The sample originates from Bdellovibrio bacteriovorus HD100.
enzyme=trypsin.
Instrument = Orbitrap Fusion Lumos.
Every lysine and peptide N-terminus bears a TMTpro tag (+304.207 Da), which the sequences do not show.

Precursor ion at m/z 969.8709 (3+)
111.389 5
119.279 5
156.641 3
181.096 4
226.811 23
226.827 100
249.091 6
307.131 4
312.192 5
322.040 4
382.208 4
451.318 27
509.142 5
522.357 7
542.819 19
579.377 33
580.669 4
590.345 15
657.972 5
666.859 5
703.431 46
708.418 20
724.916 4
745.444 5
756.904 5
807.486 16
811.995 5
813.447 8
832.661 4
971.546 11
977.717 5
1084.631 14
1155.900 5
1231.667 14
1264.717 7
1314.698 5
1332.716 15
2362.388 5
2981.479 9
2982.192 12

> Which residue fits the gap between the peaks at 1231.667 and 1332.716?
The gap is 101.049, which matches threonine (T), residue mass 101.048.

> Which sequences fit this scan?
LGDLPGNLM[Oxidation]TPTILADSAVEGAK
Reliability: 0.99
Alternative assignments: -

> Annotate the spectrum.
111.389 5 unassigned
119.279 5 unassigned
156.641 3 unassigned
181.096 4 unassigned
226.811 23 unassigned
226.827 100 unassigned
249.091 6 M[Oxidation]T internal
307.131 4 unassigned
312.192 5 PTI internal
322.040 4 unassigned
382.208 4 LPGN internal
451.318 27 y1
509.142 5 unassigned
522.357 7 y2
542.819 19 unassigned
579.377 33 y3
580.669 4 unassigned
590.345 15 b3
657.972 5 unassigned
666.859 5 unassigned
703.431 46 b4
708.418 20 y4
724.916 4 unassigned
745.444 5 unassigned
756.904 5 unassigned
807.486 16 y5
811.995 5 unassigned
813.447 8 unassigned
832.661 4 unassigned
971.546 11 b7
977.717 5 unassigned
1084.631 14 b8
1155.900 5 unassigned
1231.667 14 b9
1264.717 7 y10
1314.698 5 b10-H2O
1332.716 15 b10
2362.388 5 unassigned
2981.479 9 unassigned
2982.192 12 unassigned

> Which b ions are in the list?
b3, b4, b7, b8, b9 and b10.

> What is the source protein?
Probable cytosol aminopeptidase (pepA, Q6MH10), residues 187 to 209.